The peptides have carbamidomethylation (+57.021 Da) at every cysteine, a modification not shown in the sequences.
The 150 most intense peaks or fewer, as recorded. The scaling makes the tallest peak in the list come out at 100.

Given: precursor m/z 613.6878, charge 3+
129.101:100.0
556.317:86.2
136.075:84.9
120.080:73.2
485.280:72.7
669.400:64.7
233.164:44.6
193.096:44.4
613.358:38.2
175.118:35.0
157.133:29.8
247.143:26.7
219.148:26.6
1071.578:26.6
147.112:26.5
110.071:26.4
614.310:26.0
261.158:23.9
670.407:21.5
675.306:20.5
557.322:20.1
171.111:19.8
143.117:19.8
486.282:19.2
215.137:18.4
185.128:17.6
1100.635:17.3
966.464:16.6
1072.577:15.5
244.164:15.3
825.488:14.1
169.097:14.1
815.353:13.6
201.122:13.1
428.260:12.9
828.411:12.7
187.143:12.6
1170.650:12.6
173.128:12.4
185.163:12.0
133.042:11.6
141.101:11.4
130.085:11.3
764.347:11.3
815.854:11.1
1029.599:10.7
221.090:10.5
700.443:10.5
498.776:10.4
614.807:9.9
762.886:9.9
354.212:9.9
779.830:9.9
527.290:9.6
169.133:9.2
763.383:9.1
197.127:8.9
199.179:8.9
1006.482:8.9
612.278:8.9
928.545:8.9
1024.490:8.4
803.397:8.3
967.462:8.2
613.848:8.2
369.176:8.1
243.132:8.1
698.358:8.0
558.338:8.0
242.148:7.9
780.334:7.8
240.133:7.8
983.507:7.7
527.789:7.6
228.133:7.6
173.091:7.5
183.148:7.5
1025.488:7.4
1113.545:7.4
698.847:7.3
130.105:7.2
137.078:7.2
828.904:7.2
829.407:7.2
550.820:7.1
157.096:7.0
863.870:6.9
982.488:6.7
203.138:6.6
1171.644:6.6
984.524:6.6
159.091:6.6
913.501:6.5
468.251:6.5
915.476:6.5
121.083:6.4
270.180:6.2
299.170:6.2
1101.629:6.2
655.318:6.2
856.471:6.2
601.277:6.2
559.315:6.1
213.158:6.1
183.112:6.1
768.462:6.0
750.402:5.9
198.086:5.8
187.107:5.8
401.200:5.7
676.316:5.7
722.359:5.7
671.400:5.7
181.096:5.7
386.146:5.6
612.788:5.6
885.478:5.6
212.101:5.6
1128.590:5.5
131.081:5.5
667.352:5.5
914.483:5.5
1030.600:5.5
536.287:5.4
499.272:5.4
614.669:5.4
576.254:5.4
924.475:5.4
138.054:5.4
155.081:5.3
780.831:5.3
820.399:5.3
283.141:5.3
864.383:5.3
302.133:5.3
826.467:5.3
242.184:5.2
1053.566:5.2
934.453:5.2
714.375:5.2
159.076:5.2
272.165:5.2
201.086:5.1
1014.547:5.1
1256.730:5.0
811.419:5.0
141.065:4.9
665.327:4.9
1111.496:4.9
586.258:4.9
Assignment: VFLKPAAEGTGVIAGGPVR, probability 99%
Modified residues: none; Monoisotopic mass: 1838.0414 Da; Error: +0.1 ppm; Share of listed intensity explained: 33%; Neutral mass: 1838.042 Da; Stretches of unproven order: V1-F2, L3-G9, G16-V18
Fragment assignments: 120.080 -> immonium F | 121.083 -> immonium F 13C | 175.118 -> y1 | 212.101 -> internal GGP | 219.148 -> a2 | 240.133 -> internal PAA | 242.148 -> internal IAG | 247.143 -> b2 | 270.180 -> internal GVI | 299.170 -> internal IAGG | 354.212 -> y3-NH3 | 369.176 -> internal PAAE | 428.260 -> y4 | 468.251 -> y5-NH3 | 485.280 -> y5 | 486.282 -> y5 13C | 498.776 -> b10-H2O(2+) | 499.272 -> b10-NH3(2+) | 527.290 -> b11-H2O(2+) | 527.789 -> b11-H2O(2+) 13C | 536.287 -> b11(2+) | 556.317 -> y6 | 557.322 -> y6 13C | 669.400 -> y7 | 670.407 -> y7 13C | 768.462 -> y8 | 825.488 -> y9 | 913.501 -> b9 | 1014.547 -> b10 | 1053.566 -> b11-H2O | 1071.578 -> b11 | 1072.577 -> b11 13C | 1170.650 -> b12 | 1171.644 -> b12 13C
Apparently also in the isolation window: GYDSCGVATLDQGVLKR, charge 3, m/z 613.64; its peaks: 221.090 -> b2 | 700.443 -> y6 | 1029.599 -> y9 | 1100.635 -> y10 | 1256.730 -> y12

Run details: Experimental condition: organism: human gut metagenome; material: feces (ex vivo cultured gut microbiota). Protein digestion was performed with trypsin. The spectra come from Orbitrap Exploris 480, and fragmentation was by HCD.